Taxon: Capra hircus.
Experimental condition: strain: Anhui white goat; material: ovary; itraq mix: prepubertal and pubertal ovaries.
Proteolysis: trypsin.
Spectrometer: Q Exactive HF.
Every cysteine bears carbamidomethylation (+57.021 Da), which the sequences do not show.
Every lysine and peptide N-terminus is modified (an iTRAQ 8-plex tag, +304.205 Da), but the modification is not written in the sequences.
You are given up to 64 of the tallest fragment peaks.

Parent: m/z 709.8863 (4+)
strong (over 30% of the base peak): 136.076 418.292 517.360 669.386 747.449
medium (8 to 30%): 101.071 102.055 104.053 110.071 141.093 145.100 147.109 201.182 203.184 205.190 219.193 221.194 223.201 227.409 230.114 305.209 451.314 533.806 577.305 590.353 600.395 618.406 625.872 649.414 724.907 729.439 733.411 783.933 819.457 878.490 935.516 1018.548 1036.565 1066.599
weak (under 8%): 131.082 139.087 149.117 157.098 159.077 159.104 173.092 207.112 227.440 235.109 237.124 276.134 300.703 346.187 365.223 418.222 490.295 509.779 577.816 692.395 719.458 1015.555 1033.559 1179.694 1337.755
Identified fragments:
136.076: immonium Y
418.292: b1
747.449: b4
669.386: y10++
517.360: b2
1018.548: b7-H2O
104.053: immonium M
625.872: y9++
935.516: b6
1036.565: b7
819.457: y13++
305.209: whole tag
783.933: y12++
533.806: y7++
600.395: b3-H2O
451.314: y1
878.490: b5
618.406: b3
590.353: y8++
102.055: immonium E
1066.599: y7
733.411: y11++
649.414: y3
101.071: immonium Q
724.907: y11-NH3++
729.439: b4-H2O
1337.755: y10
1179.694: y8
159.077: int GT
131.082: int GT-CO
490.295: y6++
719.458: a4
173.092: int AT
Ranking: {"LVTEMGTYATQSALSSSRPTK": "very strong, 99%"}
Modifications: only the fixed ones; Chemical formula: C108[13C]14H206N32[15N]2O40S; Calculated mass: 2835.5262 Da; Precursor mass error: -3.5 ppm; Matched intensity: 69%; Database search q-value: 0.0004; Precursor neutral mass: 2835.516 Da; Order taken from the database: S16-R18, P19-T20